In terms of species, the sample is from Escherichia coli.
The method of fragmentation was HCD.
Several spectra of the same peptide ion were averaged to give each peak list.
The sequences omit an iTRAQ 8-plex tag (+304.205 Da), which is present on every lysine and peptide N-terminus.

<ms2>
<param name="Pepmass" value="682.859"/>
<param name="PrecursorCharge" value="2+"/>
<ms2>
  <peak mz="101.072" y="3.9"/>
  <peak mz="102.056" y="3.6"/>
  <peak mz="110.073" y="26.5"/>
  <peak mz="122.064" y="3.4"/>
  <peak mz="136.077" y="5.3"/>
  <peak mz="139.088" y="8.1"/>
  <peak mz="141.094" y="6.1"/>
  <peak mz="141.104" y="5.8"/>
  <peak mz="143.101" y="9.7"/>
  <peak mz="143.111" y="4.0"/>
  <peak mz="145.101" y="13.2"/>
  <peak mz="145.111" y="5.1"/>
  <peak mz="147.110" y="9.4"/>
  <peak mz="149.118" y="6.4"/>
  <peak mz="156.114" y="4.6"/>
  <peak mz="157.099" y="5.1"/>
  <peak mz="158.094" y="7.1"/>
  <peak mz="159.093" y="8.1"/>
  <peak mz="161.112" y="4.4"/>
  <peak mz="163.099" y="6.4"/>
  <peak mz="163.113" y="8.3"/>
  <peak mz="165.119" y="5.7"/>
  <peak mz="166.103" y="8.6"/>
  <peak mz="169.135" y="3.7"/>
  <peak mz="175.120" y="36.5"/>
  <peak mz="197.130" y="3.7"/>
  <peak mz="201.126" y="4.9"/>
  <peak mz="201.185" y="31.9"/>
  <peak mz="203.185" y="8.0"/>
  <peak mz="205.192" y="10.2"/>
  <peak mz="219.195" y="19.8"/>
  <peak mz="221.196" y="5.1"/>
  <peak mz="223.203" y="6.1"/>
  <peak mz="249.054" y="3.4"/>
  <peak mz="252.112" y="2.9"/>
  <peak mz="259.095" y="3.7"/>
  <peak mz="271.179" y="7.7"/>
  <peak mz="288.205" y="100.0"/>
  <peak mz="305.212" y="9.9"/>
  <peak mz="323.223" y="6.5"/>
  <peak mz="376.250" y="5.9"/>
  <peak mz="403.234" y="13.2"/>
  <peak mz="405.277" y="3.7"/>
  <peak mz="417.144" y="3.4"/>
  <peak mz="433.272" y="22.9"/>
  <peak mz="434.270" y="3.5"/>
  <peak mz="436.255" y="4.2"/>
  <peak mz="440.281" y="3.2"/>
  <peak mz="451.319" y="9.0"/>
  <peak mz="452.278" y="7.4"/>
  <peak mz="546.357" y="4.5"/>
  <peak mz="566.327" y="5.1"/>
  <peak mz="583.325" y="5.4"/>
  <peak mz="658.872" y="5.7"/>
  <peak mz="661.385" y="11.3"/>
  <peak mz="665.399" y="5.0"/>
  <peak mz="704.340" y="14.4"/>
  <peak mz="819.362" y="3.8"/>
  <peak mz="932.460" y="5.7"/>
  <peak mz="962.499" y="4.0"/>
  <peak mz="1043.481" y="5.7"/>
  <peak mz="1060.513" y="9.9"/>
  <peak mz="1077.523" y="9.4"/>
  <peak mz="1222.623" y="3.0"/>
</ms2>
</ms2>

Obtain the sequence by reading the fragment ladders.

Precursor record: m/z 682.859 | charge 2+ | neutral mass 1363.703 Da.

The y ions, taken from the C-terminus, build up from water plus a proton (19.018):
y1 175.120: +156.102 = R
y2 288.205: +113.085 = L/I
y3 403.234: +115.029 = D
y5 704.340: +301.106 = a gap consistent with D + W
y6 819.362: +115.022 = D
y7 932.460: +113.098 = L/I
Intact peptide (MH+) less the final y ion: 432.25 = Q with the terminal +304.21

Reading the b ions from the N-terminus, with a proton (1.007) as the start:
b1 433.272: +432.265 = Q with the terminal +304.21
b2 546.357: +113.085 = L/I
b3 661.385: +115.028 = D
b5 962.499: +301.114 = a gap consistent with D + W
b6 1077.523: +115.024 = D
Final b -> MH+ less water: 269.18 = a gap consistent with L/I + R

The steps fix QLD[301.114 Da]DLR, where a mass stands for residues that they leave open. Mass does not tell L from I, so L stands for either.

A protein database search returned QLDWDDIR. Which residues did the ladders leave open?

301.114 = WD (calculated 301.106)
The peptide's calculated mass is 1363.704 Da.

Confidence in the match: 0.99
Matched peaks:
ion	m/z
imm Q	101.072
y1-NH3	158.094
imm W	159.093
y1	175.120
y2-NH3	271.179
y2	288.205
tag ion	305.212
y3	403.234
a1	405.277
int(DWD)	417.144
b1	433.272
b1 isotope	434.270
b2	546.357
b3	661.385
y5	704.340
y6	819.362
y7	932.460
b5	962.499
b6-NH3	1060.513
b6	1077.523